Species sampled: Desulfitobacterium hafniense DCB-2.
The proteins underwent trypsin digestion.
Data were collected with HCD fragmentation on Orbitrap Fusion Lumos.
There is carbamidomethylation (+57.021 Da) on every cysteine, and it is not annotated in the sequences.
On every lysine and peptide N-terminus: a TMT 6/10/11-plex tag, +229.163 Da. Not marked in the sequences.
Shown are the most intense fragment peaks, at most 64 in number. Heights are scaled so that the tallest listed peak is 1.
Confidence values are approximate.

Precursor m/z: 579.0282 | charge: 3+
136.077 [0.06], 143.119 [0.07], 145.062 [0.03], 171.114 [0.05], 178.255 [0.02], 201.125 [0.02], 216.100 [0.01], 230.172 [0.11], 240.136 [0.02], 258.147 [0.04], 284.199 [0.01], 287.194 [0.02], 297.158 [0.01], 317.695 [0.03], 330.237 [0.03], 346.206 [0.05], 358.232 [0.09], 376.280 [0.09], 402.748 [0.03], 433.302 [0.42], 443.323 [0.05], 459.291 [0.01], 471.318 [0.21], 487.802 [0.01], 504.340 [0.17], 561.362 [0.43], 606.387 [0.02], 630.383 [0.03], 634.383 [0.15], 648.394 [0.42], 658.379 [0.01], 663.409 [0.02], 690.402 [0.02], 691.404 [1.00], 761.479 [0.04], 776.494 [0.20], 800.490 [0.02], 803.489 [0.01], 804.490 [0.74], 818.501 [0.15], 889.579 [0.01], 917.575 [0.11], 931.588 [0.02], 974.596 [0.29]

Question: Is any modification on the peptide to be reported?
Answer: No, none.

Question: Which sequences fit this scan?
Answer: GAIYGIIGLSGAGK (prob. 99%)

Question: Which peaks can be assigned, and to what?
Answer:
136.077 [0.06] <imm Y>, 143.119 [0.07] <GI-28 internal>, 145.062 [0.03] <SG internal>, 171.114 [0.05] <GI internal>, 178.255 [0.02] <?>, 201.125 [0.02] <LS internal>, 216.100 [0.01] <SGA internal>, 230.172 [0.11] <cleaved tag>, 240.136 [0.02] <GLS-18 internal>, 258.147 [0.04] <GLS internal>, 284.199 [0.01] <GII internal>, 287.194 [0.02] <b1>, 297.158 [0.01] <?>, 317.695 [0.03] <?>, 330.237 [0.03] <a2>, 346.206 [0.05] <?>, 358.232 [0.09] <b2>, 376.280 [0.09] <y1>, 402.748 [0.03] <?>, 433.302 [0.42] <y2>, 443.323 [0.05] <a3>, 459.291 [0.01] <?>, 471.318 [0.21] <b3>, 487.802 [0.01] <?>, 504.340 [0.17] <y3>, 561.362 [0.43] <y4>, 606.387 [0.02] <a4>, 630.383 [0.03] <y5-18>, 634.383 [0.15] <b4>, 648.394 [0.42] <y5>, 658.379 [0.01] <?>, 663.409 [0.02] <a5>, 690.402 [0.02] <?>, 691.404 [1.00] <b5>, 761.479 [0.04] <y6>, 776.494 [0.20] <a6>, 800.490 [0.02] <y7-18>, 803.489 [0.01] <?>, 804.490 [0.74] <b6>, 818.501 [0.15] <y7>, 889.579 [0.01] <a7>, 917.575 [0.11] <b7>, 931.588 [0.02] <y8>, 974.596 [0.29] <b8>

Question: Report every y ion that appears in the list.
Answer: y1, y2, y3, y4, y5, y6, y7 and y8.